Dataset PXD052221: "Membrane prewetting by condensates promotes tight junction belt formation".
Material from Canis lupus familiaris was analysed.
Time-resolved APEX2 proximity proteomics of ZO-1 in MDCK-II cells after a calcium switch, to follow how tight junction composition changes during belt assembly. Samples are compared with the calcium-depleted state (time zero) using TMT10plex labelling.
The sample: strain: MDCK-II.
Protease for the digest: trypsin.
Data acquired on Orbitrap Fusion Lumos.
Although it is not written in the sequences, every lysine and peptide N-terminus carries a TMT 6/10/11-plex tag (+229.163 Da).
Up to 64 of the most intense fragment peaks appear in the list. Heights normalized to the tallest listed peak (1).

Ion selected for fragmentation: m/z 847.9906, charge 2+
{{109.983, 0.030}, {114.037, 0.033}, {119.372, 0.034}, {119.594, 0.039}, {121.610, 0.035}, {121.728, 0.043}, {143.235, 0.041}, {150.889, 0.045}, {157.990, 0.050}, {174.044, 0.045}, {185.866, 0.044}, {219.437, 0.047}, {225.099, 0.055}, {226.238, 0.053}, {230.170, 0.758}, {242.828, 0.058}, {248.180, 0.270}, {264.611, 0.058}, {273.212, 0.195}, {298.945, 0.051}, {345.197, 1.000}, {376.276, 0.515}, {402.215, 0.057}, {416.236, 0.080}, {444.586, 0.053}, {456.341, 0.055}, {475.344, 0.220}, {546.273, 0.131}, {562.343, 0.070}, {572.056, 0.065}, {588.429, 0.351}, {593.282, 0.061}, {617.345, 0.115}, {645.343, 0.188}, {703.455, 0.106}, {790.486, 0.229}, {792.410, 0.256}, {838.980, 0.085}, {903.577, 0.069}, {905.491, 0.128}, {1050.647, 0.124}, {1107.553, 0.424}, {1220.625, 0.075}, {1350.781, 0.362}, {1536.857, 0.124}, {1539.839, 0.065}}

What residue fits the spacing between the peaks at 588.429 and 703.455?
The residue mass of aspartate (D) is 115.027, which matches the gap of 115.026.

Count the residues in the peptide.
Residues: 12.

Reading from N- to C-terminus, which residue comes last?
K, lysine.

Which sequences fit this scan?
  N[Deamidated]GSGVFISDIVK, confident, 99%

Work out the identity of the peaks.
tag ion: 230.170
b1: 345.197
y1: 376.276
b2: 402.215
y2: 475.344
b4: 546.273
y3: 588.429
a5: 617.345
b5: 645.343
y4: 703.455
y5: 790.486
b6: 792.410
precursor-H2O++: 838.980
y6: 903.577
b7: 905.491
y7: 1050.647
b9: 1107.553
b10: 1220.625
y11: 1350.781

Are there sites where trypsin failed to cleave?
None were missed.

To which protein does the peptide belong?
InaD-like protein (PATJ, E2QYC9), residues 1580 to 1591 (shared; other genes: 2).

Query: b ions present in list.
b1, b2, b4, b5, b6, b7, b9 and b10.